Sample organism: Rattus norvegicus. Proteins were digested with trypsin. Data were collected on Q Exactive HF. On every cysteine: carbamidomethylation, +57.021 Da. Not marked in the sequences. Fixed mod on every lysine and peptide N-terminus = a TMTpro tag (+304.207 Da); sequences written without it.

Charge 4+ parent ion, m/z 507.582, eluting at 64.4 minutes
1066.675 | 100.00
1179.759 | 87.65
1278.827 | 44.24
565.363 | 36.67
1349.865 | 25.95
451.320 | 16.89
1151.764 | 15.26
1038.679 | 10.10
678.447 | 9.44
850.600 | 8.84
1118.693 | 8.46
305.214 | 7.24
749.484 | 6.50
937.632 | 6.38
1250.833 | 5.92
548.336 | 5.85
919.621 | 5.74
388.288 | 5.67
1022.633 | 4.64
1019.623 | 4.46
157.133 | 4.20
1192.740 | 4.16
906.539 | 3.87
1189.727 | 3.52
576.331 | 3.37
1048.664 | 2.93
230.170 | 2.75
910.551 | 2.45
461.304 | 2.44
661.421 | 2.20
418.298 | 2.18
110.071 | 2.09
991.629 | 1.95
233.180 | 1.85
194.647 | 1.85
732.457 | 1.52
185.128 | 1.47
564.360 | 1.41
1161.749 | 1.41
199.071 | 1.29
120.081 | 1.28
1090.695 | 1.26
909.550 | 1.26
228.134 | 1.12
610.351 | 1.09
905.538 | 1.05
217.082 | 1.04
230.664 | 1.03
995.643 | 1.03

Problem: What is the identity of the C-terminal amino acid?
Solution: K (lysine).

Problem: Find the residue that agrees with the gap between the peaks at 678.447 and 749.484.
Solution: Gap 71.037: alanine (A), residue mass 71.037.

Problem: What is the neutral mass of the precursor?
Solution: Applying (m/z − 1.00728) × 4 yields 2026.299 Da.

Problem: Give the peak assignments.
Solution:
y1 +K 451.320
y2 +N 565.363
y3 +L 678.447
y4 +A 749.484
b1 +L 418.298
b2 +K 850.600
b3 +S 937.632
b4 +E 1066.675
b5 +I 1179.759
b6 +V 1278.827
b7 +A 1349.865
y2-17 548.336
y3-17 661.421
y4-17 732.457
b3-18 919.621
b4-18 1048.664
b5-18 1161.749
a4 1038.679
a5 1151.764
a6 1250.833
internal AL-28 157.133
internal AL 185.128
internal SE-18 199.071
internal SE 217.082
internal LN 228.134
whole tag 305.214

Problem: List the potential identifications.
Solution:
#1 LKSEIVALNK - 99%

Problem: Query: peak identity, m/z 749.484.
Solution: m/z 749.484: y4, the last 4 residues (ALNK), charge 1+.

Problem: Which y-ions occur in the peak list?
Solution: y1, y2, y3 and y4.

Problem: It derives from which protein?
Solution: Ras-specific guanine nucleotide-releasing factor 2 (Rasgrf2, Q99JE4), residues 178 to 187 (other genes whose proteins hold it: 1).